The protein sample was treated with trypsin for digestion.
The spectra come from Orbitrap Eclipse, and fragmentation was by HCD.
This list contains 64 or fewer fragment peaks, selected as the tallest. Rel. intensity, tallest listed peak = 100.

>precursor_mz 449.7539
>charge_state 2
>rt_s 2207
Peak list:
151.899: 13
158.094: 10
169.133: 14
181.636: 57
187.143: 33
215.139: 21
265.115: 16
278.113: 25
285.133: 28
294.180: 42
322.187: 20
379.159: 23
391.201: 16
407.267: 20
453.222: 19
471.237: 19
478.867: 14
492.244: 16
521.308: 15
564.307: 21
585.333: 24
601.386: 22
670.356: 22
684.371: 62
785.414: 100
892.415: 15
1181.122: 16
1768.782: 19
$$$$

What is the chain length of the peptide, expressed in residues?
Residue count: 7.

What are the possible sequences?
1. ITYNLFK, near certain

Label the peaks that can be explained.
187.143 a(2)+
215.139 b(2)+
278.113 int(YN)
294.180 y(2)+
379.159 int(TYN)
407.267 y(3)+
492.244 b(4)+
521.308 y(4)+
684.371 y(5)+
785.414 y(6)+

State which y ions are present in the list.
y2, y3, y4, y5 and y6.

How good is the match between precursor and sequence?
Error in ppm: -3.1 (calculated m/z 449.7553).